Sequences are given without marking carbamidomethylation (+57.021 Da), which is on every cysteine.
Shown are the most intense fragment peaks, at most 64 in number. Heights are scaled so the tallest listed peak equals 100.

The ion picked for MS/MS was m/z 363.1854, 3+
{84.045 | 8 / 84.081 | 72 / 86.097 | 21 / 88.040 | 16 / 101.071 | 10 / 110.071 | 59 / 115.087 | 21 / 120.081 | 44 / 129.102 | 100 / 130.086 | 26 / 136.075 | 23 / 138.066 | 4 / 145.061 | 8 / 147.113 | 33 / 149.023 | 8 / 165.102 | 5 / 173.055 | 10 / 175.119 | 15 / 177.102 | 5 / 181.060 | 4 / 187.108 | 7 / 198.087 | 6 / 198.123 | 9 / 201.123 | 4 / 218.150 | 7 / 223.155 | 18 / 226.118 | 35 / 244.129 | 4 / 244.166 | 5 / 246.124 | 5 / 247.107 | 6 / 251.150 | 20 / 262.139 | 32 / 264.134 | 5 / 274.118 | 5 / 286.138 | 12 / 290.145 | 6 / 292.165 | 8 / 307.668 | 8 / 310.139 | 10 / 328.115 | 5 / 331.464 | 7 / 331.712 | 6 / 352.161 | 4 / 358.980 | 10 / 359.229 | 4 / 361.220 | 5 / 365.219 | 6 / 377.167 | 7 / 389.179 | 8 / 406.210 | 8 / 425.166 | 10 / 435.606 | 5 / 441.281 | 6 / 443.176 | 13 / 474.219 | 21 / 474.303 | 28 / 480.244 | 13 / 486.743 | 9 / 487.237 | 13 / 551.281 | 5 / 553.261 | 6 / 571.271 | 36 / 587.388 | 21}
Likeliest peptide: PQYKPPDDK
Match confidence: firm
Modifications: none | Calculated mass: 1086.5346 Da | Error: -0.2 ppm | Share of listed intensity explained: 53% | Bond coverage: 7 of 8 | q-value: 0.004 | Species: Mus musculus | Residues the ladder does not order: P1-Q2
Ion assignments:
{84.045 | 8 <Imm-Q-NH3> / 84.081 | 72 <Imm-K-NH3> / 86.097 | 21 <n/a> / 88.040 | 16 <Imm-D> / 101.071 | 10 <Imm-Q> / 110.071 | 59 <n/a> / 115.087 | 21 <n/a> / 120.081 | 44 <n/a> / 129.102 | 100 <y1-H2O> / 130.086 | 26 <y1-NH3> / 136.075 | 23 <Imm-Y> / 138.066 | 4 <n/a> / 145.061 | 8 <n/a> / 147.113 | 33 <y1> / 149.023 | 8 <n/a> / 165.102 | 5 <n/a> / 173.055 | 10 <n/a> / 175.119 | 15 <n/a> / 177.102 | 5 <n/a> / 181.060 | 4 <n/a> / 187.108 | 7 <n/a> / 198.087 | 6 <n/a> / 198.123 | 9 <a2> / 201.123 | 4 <n/a> / 218.150 | 7 <n/a> / 223.155 | 18 <n/a> / 226.118 | 35 <b2> / 244.129 | 4 <y2-H2O> / 244.166 | 5 <n/a> / 246.124 | 5 <n/a> / 247.107 | 6 <n/a> / 251.150 | 20 <n/a> / 262.139 | 32 <y2> / 264.134 | 5 <n/a> / 274.118 | 5 <n/a> / 286.138 | 12 <y5^2> / 290.145 | 6 <n/a> / 292.165 | 8 <n/a> / 307.668 | 8 <b5^2> / 310.139 | 10 <internal PPD> / 328.115 | 5 <internal PDD> / 331.464 | 7 <n/a> / 331.712 | 6 <n/a> / 352.161 | 4 <n/a> / 358.980 | 10 <n/a> / 359.229 | 4 <n/a> / 361.220 | 5 <n/a> / 365.219 | 6 <n/a> / 377.167 | 7 <y3> / 389.179 | 8 <b3> / 406.210 | 8 <n/a> / 425.166 | 10 <internal PPDD> / 435.606 | 5 <n/a> / 441.281 | 6 <n/a> / 443.176 | 13 <n/a> / 474.219 | 21 <y4> / 474.303 | 28 <n/a> / 480.244 | 13 <n/a> / 486.743 | 9 <y8-H2O^2> / 487.237 | 13 <y8-NH3^2> / 551.281 | 5 <n/a> / 553.261 | 6 <y5-H2O> / 571.271 | 36 <y5> / 587.388 | 21 <n/a>}

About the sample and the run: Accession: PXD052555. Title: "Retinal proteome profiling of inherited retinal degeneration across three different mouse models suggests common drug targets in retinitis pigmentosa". The origin of the sample is Mus musculus. Frozen retinas ground in liquid nitrogen, lysed in SDC buffer, reduced with TCEP, alkylated with chloroacetamide, digested with Lys-C and trypsin, desalted on C18; label-free DDA LC-MS/MS on Q Exactive, MaxQuant/MaxLFQ quantification. Experimental condition: material: retina; genotype: Pde6b rd10 homozygous; health: retinitis pigmentosa model; time: postnatal day 38; setting: dark rearing to postnatal day 28, then cyclic light rearing for 9 days; sex: male. The enzyme used for digestion was trypsin. Acquisition: HCD on Q Exactive.